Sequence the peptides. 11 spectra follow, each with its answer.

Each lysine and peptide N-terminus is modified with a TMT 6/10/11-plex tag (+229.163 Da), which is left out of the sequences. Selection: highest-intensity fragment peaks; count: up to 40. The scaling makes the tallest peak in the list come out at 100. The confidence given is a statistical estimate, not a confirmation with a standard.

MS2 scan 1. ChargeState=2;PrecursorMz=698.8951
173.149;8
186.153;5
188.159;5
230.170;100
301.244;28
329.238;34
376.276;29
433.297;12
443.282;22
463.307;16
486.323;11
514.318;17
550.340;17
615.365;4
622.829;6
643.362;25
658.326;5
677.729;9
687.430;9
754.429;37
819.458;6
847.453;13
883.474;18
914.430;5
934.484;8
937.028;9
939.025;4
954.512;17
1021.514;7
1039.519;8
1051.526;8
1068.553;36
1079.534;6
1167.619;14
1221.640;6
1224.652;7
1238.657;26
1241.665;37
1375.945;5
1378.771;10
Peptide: VNAEGFSSK (confidence 0.99)
Elemental formula: C56[13C]8H103N13[15N]2O19; Error: -0.5 ppm; Backbone bonds with an ion: 7 of 8; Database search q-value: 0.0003; Order not shown by the fragments: G5-F6
Explained peaks:
173.149;8 <unknown>
186.153;5 <unknown>
188.159;5 <unknown>
230.170;100 <intact tag>
301.244;28 <a1>
329.238;34 <b1>
376.276;29 <y1>
433.297;12 <unknown>
443.282;22 <b2>
463.307;16 <y2>
486.323;11 <a3>
514.318;17 <b3>
550.340;17 <y3>
615.365;4 <a4>
622.829;6 <unknown>
643.362;25 <b4>
658.326;5 <unknown>
677.729;9 <unknown>
687.430;9 <unknown>
754.429;37 <y5>
819.458;6 <a6>
847.453;13 <b6>
883.474;18 <y6>
914.430;5 <unknown>
934.484;8 <b7>
937.028;9 <unknown>
939.025;4 <unknown>
954.512;17 <y7>
1021.514;7 <b8>
1039.519;8 <unknown>
1051.526;8 <y8-NH3>
1068.553;36 <y8>
1079.534;6 <unknown>
1167.619;14 <unknown>
1221.640;6 <unknown>
1224.652;7 <unknown>
1238.657;26 <unknown>
1241.665;37 <unknown>
1375.945;5 <unknown>
1378.771;10 <unknown>

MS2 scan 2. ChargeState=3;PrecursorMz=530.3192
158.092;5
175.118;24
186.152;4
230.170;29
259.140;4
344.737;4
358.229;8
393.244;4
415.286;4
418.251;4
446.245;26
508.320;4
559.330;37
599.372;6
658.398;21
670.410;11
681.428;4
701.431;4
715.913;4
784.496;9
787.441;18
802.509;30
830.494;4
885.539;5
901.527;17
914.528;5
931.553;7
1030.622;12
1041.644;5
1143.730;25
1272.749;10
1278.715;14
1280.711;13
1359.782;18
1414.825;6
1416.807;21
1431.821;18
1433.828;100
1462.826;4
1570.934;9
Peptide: SEIVENVGKR (confidence 0.99)
Elemental formula: C63[13C]8H123N17[15N]2O21; Error: +0.5 ppm; Backbone bonds with an ion: 7 of 9; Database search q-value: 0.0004; Order not shown by the fragments: V7-K9
Explained peaks:
158.092;5 <y1-NH3>
175.118;24 <y1>
186.152;4 <unknown>
230.170;29 <intact tag>
259.140;4 <unknown>
344.737;4 <y4 2+>
358.229;8 <unknown>
393.244;4 <y5-NH3 2+>
415.286;4 <unknown>
418.251;4 <a2>
446.245;26 <b2>
508.320;4 <unknown>
559.330;37 <b3>
599.372;6 <unknown>
658.398;21 <b4>
670.410;11 <unknown>
681.428;4 <unknown>
701.431;4 <unknown>
715.913;4 <unknown>
784.496;9 <unknown>
787.441;18 <b5>
802.509;30 <y5>
830.494;4 <unknown>
885.539;5 <unknown>
901.527;17 <unknown>
914.528;5 <y6-NH3>
931.553;7 <y6>
1030.622;12 <y7>
1041.644;5 <unknown>
1143.730;25 <unknown>
1272.749;10 <y9>
1278.715;14 <unknown>
1280.711;13 <unknown>
1359.782;18 <unknown>
1414.825;6 <b9>
1416.807;21 <unknown>
1431.821;18 <unknown>
1433.828;100 <unknown>
1462.826;4 <unknown>
1570.934;9 <unknown>

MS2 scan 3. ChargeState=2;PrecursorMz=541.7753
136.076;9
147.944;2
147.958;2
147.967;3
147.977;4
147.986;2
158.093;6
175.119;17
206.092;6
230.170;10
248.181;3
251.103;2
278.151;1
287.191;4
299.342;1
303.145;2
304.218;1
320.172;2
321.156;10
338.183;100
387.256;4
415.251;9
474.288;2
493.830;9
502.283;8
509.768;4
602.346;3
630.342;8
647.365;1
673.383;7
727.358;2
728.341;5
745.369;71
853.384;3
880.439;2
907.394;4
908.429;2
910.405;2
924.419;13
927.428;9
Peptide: GQSQDYR (confidence 0.99)
Elemental formula: C42[13C]4H72N13[15N]O16; Error: +0.5 ppm; Backbone bonds with an ion: 6 of 6; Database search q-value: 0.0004; Order not shown by the fragments: none
Explained peaks:
136.076;9 <imm. Y>
147.944;2 <unknown>
147.958;2 <unknown>
147.967;3 <unknown>
147.977;4 <unknown>
147.986;2 <unknown>
158.093;6 <y1-NH3>
175.119;17 <y1>
206.092;6 <unknown>
230.170;10 <intact tag>
248.181;3 <unknown>
251.103;2 <unknown>
278.151;1 <unknown>
287.191;4 <b1>
299.342;1 <unknown>
303.145;2 <unknown>
304.218;1 <unknown>
320.172;2 <y2-H2O>
321.156;10 <y2-NH3>
338.183;100 <y2>
387.256;4 <a2>
415.251;9 <b2>
474.288;2 <a3>
493.830;9 <unknown>
502.283;8 <b3>
509.768;4 <unknown>
602.346;3 <a4>
630.342;8 <b4>
647.365;1 <unknown>
673.383;7 <unknown>
727.358;2 <b5-H2O>
728.341;5 <b5-NH3>
745.369;71 <b5>
853.384;3 <unknown>
880.439;2 <a6>
907.394;4 <unknown>
908.429;2 <b6>
910.405;2 <unknown>
924.419;13 <unknown>
927.428;9 <unknown>

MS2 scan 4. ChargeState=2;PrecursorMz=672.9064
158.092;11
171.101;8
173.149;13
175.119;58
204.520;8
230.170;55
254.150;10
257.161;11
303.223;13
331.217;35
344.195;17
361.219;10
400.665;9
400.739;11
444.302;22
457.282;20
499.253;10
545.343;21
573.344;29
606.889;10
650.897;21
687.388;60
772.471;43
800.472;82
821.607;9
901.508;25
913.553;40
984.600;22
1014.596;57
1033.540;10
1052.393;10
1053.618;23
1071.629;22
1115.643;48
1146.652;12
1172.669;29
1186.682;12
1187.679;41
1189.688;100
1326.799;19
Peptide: TLENLLASVR (confidence 0.99)
Elemental formula: C56[13C]4H106N15[15N]O18; Error: +0.5 ppm; Backbone bonds with an ion: 9 of 9; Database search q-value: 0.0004; Order not shown by the fragments: none
Explained peaks:
158.092;11 <y1-NH3>
171.101;8 <unknown>
173.149;13 <unknown>
175.119;58 <y1>
204.520;8 <unknown>
230.170;55 <intact tag>
254.150;10 <unknown>
257.161;11 <y2-NH3>
303.223;13 <a1>
331.217;35 <b1>
344.195;17 <y3-NH3>
361.219;10 <y3>
400.665;9 <unknown>
400.739;11 <unknown>
444.302;22 <b2>
457.282;20 <unknown>
499.253;10 <unknown>
545.343;21 <y5>
573.344;29 <b3>
606.889;10 <unknown>
650.897;21 <unknown>
687.388;60 <b4>
772.471;43 <y7>
800.472;82 <b5>
821.607;9 <unknown>
901.508;25 <y8>
913.553;40 <b6>
984.600;22 <b7>
1014.596;57 <y9>
1033.540;10 <unknown>
1052.393;10 <unknown>
1053.618;23 <b8-H2O>
1071.629;22 <b8>
1115.643;48 <unknown>
1146.652;12 <unknown>
1172.669;29 <unknown>
1186.682;12 <unknown>
1187.679;41 <unknown>
1189.688;100 <unknown>
1326.799;19 <unknown>

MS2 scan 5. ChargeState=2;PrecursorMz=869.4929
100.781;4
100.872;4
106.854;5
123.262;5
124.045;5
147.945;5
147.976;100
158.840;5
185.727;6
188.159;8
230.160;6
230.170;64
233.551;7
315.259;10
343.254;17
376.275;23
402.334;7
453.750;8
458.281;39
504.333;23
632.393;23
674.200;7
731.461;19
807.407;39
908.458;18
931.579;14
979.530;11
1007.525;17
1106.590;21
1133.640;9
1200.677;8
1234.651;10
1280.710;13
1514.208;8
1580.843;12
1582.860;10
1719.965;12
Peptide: LDFSDTVVQQK (confidence 0.99)
Elemental formula: C72[13C]8H130N16[15N]2O24; Error: -0.1 ppm; Backbone bonds with an ion: 9 of 10; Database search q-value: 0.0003; Order not shown by the fragments: S4-D5
Explained peaks:
100.781;4 <unknown>
100.872;4 <unknown>
106.854;5 <unknown>
123.262;5 <unknown>
124.045;5 <unknown>
147.945;5 <unknown>
147.976;100 <unknown>
158.840;5 <unknown>
185.727;6 <unknown>
188.159;8 <unknown>
230.160;6 <unknown>
230.170;64 <intact tag>
233.551;7 <unknown>
315.259;10 <a1>
343.254;17 <b1>
376.275;23 <y1>
402.334;7 <unknown>
453.750;8 <unknown>
458.281;39 <b2>
504.333;23 <y2>
632.393;23 <y3>
674.200;7 <unknown>
731.461;19 <y4>
807.407;39 <b5>
908.458;18 <b6>
931.579;14 <y6>
979.530;11 <a7>
1007.525;17 <b7>
1106.590;21 <b8>
1133.640;9 <y8>
1200.677;8 <unknown>
1234.651;10 <b9>
1280.710;13 <y9>
1514.208;8 <unknown>
1580.843;12 <unknown>
1582.860;10 <unknown>
1719.965;12 <unknown>

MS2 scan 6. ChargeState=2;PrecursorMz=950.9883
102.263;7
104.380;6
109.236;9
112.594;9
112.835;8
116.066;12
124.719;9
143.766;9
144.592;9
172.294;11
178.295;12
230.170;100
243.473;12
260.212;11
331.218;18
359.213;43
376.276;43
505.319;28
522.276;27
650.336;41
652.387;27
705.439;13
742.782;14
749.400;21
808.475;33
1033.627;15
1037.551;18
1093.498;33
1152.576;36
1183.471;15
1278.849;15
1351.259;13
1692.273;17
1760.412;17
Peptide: EYQVDNDGVFEK (confidence 0.99)
Elemental formula: C79[13C]8H131N17[15N]2O28; Error: +0.0 ppm; Backbone bonds with an ion: 9 of 11; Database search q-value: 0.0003; Order not shown by the fragments: N6-D7, G8-V9
Explained peaks:
102.263;7 <unknown>
104.380;6 <unknown>
109.236;9 <unknown>
112.594;9 <unknown>
112.835;8 <unknown>
116.066;12 <unknown>
124.719;9 <unknown>
143.766;9 <unknown>
144.592;9 <unknown>
172.294;11 <unknown>
178.295;12 <unknown>
230.170;100 <intact tag>
243.473;12 <unknown>
260.212;11 <unknown>
331.218;18 <a1>
359.213;43 <b1>
376.276;43 <y1>
505.319;28 <y2>
522.276;27 <b2>
650.336;41 <b3>
652.387;27 <y3>
705.439;13 <unknown>
742.782;14 <unknown>
749.400;21 <b4>
808.475;33 <y5>
1033.627;15 <unknown>
1037.551;18 <y7>
1093.498;33 <b7>
1152.576;36 <y8>
1183.471;15 <unknown>
1278.849;15 <unknown>
1351.259;13 <unknown>
1692.273;17 <unknown>
1760.412;17 <unknown>

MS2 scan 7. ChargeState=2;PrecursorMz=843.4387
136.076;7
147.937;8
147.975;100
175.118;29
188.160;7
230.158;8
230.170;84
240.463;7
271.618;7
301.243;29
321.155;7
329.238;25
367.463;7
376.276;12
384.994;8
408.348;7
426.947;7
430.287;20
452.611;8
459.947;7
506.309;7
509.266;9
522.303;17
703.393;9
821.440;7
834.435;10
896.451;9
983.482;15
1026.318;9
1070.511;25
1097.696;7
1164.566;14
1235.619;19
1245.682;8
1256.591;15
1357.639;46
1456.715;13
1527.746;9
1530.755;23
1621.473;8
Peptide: VTWSSGSTEAIYR (confidence 0.99)
Elemental formula: C72[13C]4H117N18[15N]O24; Error: +0.3 ppm; Backbone bonds with an ion: 8 of 12; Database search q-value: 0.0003; Order not shown by the fragments: G6-E9, I11-Y12
Explained peaks:
136.076;7 <imm. Y>
147.937;8 <unknown>
147.975;100 <unknown>
175.118;29 <y1>
188.160;7 <unknown>
230.158;8 <unknown>
230.170;84 <intact tag>
240.463;7 <unknown>
271.618;7 <unknown>
301.243;29 <a1>
321.155;7 <y2-NH3>
329.238;25 <b1>
367.463;7 <unknown>
376.276;12 <unknown>
384.994;8 <unknown>
408.348;7 <unknown>
426.947;7 <unknown>
430.287;20 <b2>
452.611;8 <unknown>
459.947;7 <unknown>
506.309;7 <unknown>
509.266;9 <unknown>
522.303;17 <y4>
703.393;9 <b4>
821.440;7 <unknown>
834.435;10 <p-H2O 2+>
896.451;9 <y8>
983.482;15 <y9>
1026.318;9 <unknown>
1070.511;25 <y10>
1097.696;7 <unknown>
1164.566;14 <b9>
1235.619;19 <b10>
1245.682;8 <unknown>
1256.591;15 <y11>
1357.639;46 <y12>
1456.715;13 <unknown>
1527.746;9 <unknown>
1530.755;23 <unknown>
1621.473;8 <unknown>

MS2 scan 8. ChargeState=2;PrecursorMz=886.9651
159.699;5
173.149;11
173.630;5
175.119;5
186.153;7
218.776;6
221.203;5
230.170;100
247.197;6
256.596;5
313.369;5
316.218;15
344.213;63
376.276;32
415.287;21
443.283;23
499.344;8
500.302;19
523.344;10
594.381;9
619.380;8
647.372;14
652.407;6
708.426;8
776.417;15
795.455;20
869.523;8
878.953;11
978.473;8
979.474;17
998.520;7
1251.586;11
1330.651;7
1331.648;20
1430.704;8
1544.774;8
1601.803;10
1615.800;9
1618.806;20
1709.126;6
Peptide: NVGFESDSGGAFK (confidence 0.99)
Elemental formula: C73[13C]8H123N17[15N]2O25; Error: +0.6 ppm; Backbone bonds with an ion: 10 of 12; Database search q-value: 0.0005; Order not shown by the fragments: S6-D7
Explained peaks:
159.699;5 <unknown>
173.149;11 <unknown>
173.630;5 <unknown>
175.119;5 <unknown>
186.153;7 <unknown>
218.776;6 <unknown>
221.203;5 <unknown>
230.170;100 <intact tag>
247.197;6 <unknown>
256.596;5 <unknown>
313.369;5 <unknown>
316.218;15 <a1>
344.213;63 <b1>
376.276;32 <y1>
415.287;21 <a2>
443.283;23 <b2>
499.344;8 <unknown>
500.302;19 <b3>
523.344;10 <y2>
594.381;9 <y3>
619.380;8 <a4>
647.372;14 <b4>
652.407;6 <unknown>
708.426;8 <y5>
776.417;15 <b5>
795.455;20 <y6>
869.523;8 <unknown>
878.953;11 <unknown>
978.473;8 <b7>
979.474;17 <unknown>
998.520;7 <unknown>
1251.586;11 <unknown>
1330.651;7 <y11>
1331.648;20 <unknown>
1430.704;8 <unknown>
1544.774;8 <unknown>
1601.803;10 <unknown>
1615.800;9 <unknown>
1618.806;20 <unknown>
1709.126;6 <unknown>

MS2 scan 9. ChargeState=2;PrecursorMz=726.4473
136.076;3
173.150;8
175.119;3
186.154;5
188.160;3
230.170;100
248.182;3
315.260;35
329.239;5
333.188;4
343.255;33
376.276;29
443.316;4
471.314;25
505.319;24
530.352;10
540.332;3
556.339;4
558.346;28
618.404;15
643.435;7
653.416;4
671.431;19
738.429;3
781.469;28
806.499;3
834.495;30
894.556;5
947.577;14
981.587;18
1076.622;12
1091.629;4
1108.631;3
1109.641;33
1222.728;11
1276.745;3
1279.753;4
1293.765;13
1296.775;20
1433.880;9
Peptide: IQSIYLEK (confidence 0.99)
Elemental formula: C62[13C]8H116N12[15N]2O18; Error: -0.0 ppm; Backbone bonds with an ion: 7 of 7; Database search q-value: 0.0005; Order not shown by the fragments: none
Explained peaks:
136.076;3 <imm. Y>
173.150;8 <unknown>
175.119;3 <unknown>
186.154;5 <unknown>
188.160;3 <unknown>
230.170;100 <intact tag>
248.182;3 <unknown>
315.260;35 <a1>
329.239;5 <unknown>
333.188;4 <unknown>
343.255;33 <b1>
376.276;29 <y1>
443.316;4 <a2>
471.314;25 <b2>
505.319;24 <y2>
530.352;10 <a3>
540.332;3 <b3-H2O>
556.339;4 <unknown>
558.346;28 <b3>
618.404;15 <y3>
643.435;7 <a4>
653.416;4 <b4-H2O>
671.431;19 <b4>
738.429;3 <unknown>
781.469;28 <y4>
806.499;3 <a5>
834.495;30 <b5>
894.556;5 <y5>
947.577;14 <b6>
981.587;18 <y6>
1076.622;12 <b7>
1091.629;4 <y7-H2O>
1108.631;3 <unknown>
1109.641;33 <y7>
1222.728;11 <unknown>
1276.745;3 <unknown>
1279.753;4 <unknown>
1293.765;13 <unknown>
1296.775;20 <unknown>
1433.880;9 <unknown>

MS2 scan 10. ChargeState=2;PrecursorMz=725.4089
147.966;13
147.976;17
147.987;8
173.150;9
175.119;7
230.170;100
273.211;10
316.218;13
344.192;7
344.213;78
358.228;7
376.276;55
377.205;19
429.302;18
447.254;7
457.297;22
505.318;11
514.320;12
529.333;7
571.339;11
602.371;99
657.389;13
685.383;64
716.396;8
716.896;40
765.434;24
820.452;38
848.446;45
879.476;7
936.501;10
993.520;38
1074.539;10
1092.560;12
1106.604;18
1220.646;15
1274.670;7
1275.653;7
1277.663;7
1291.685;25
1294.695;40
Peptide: NLGGNYPEK (confidence 0.99)
Elemental formula: C59[13C]8H106N14[15N]2O19; Error: +0.2 ppm; Backbone bonds with an ion: 8 of 8; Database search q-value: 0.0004; Order not shown by the fragments: none
Explained peaks:
147.966;13 <unknown>
147.976;17 <unknown>
147.987;8 <unknown>
173.150;9 <unknown>
175.119;7 <unknown>
230.170;100 <intact tag>
273.211;10 <unknown>
316.218;13 <a1>
344.192;7 <unknown>
344.213;78 <b1>
358.228;7 <unknown>
376.276;55 <y1>
377.205;19 <unknown>
429.302;18 <a2>
447.254;7 <unknown>
457.297;22 <b2>
505.318;11 <y2>
514.320;12 <b3>
529.333;7 <unknown>
571.339;11 <b4>
602.371;99 <y3>
657.389;13 <a5>
685.383;64 <b5>
716.396;8 <unknown>
716.896;40 <p-NH3 2+>
765.434;24 <y4>
820.452;38 <a6>
848.446;45 <b6>
879.476;7 <y5>
936.501;10 <y6>
993.520;38 <y7>
1074.539;10 <b8>
1092.560;12 <unknown>
1106.604;18 <y8>
1220.646;15 <unknown>
1274.670;7 <unknown>
1275.653;7 <unknown>
1277.663;7 <unknown>
1291.685;25 <unknown>
1294.695;40 <unknown>

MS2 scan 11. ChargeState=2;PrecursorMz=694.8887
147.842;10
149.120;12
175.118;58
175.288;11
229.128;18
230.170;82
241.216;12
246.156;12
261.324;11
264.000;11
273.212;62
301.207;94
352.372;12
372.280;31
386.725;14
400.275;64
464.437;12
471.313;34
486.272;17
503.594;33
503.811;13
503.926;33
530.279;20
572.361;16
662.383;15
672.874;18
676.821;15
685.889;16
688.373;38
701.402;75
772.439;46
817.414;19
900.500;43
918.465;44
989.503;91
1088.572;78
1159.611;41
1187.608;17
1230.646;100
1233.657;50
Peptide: AVATEAQATAAR (confidence 0.99)
Elemental formula: C55[13C]4H102N17[15N]O20; Error: +0.4 ppm; Backbone bonds with an ion: 9 of 11; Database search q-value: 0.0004; Order not shown by the fragments: A8-A10
Explained peaks:
147.842;10 <unknown>
149.120;12 <unknown>
175.118;58 <y1>
175.288;11 <unknown>
229.128;18 <y2-NH3>
230.170;82 <intact tag>
241.216;12 <unknown>
246.156;12 <y2>
261.324;11 <unknown>
264.000;11 <unknown>
273.212;62 <a1>
301.207;94 <b1>
352.372;12 <unknown>
372.280;31 <a2>
386.725;14 <unknown>
400.275;64 <b2>
464.437;12 <unknown>
471.313;34 <b3>
486.272;17 <unknown>
503.594;33 <unknown>
503.811;13 <unknown>
503.926;33 <unknown>
530.279;20 <unknown>
572.361;16 <b4>
662.383;15 <unknown>
672.874;18 <unknown>
676.821;15 <unknown>
685.889;16 <p-H2O 2+>
688.373;38 <y7>
701.402;75 <b5>
772.439;46 <b6>
817.414;19 <y8>
900.500;43 <b7>
918.465;44 <y9>
989.503;91 <y10>
1088.572;78 <y11>
1159.611;41 <unknown>
1187.608;17 <unknown>
1230.646;100 <unknown>
1233.657;50 <unknown>

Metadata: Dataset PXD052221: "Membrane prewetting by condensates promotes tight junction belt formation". Derived from Canis lupus familiaris. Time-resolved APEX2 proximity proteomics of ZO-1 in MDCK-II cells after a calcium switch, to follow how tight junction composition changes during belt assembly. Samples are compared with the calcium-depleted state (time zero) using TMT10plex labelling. enzyme=trypsin. The instrument used was Orbitrap Fusion Lumos.